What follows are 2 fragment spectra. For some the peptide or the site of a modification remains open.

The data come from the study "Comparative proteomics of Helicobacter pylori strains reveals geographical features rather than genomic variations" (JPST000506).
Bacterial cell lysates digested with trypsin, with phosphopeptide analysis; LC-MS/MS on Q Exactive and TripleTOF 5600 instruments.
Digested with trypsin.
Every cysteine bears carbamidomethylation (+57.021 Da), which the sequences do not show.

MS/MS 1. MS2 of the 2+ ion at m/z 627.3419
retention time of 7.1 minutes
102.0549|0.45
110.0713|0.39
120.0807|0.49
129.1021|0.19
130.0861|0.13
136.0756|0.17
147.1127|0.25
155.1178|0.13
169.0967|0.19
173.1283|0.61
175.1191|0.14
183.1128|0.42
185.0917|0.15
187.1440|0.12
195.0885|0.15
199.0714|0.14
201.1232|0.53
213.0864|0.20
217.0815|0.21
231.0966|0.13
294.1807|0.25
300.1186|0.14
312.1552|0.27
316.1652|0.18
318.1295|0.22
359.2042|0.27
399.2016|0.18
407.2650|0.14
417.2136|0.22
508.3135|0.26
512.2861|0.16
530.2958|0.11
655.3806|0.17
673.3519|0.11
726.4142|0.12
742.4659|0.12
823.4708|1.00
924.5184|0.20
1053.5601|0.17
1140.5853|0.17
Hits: {"LSETPAFTLFK": "50%", "ISETPAFTLFK": "50%"}
Peak labels (first sequence):
147.1127	y1 +K
294.1807	y2 +F
407.2650	y3 +L
508.3135	y4 +T
655.3806	y5 +F
726.4142	y6 +A
823.4708	y7 +P
924.5184	y8 +T
1053.5601	y9 +E
1140.5853	y10 +S
201.1232	b2 +LS
129.1021	y1-H2O
130.0861	y1-NH3
183.1128	b2-H2O
312.1552	b3-H2O
173.1283	a2
169.0967	PA internal
199.0714	SE-H2O internal
213.0864	ET-H2O internal
217.0815	SE internal
231.0966	ET internal
300.1186	SET-H2O internal
316.1652	PAF internal
318.1295	SET internal
417.2136	TPAF internal
530.2958	PAFTL internal
102.0549	immonium E
120.0807	immonium F

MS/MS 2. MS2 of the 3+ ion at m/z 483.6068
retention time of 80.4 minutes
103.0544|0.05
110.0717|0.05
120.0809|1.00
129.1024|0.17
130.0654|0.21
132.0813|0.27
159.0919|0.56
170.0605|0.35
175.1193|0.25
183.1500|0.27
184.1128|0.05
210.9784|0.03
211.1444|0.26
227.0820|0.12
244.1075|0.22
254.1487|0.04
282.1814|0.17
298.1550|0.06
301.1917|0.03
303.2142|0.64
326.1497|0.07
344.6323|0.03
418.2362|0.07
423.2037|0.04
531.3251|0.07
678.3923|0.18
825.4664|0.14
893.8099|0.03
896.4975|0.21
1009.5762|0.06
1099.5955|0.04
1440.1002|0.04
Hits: {"WGVPLAFFIDKR": "99%"}
Molecular formula: C72H105N17O15 | Protein: Isoleucine--tRNA ligase (ileS, P56456)
Peak labels:
175.1193	y1 +R
303.2142	y2 +K
418.2362	y3 +D
531.3251	y4 +I
678.3923	y5 +F
825.4664	y6 +F
896.4975	y7 +A
1009.5762	y8 +L
244.1075	b2 +WG
183.1500	PL-CO internal
211.1444	PL internal
254.1487	GVP internal
282.1814	PLA internal
120.0809	immonium F
159.0919	immonium W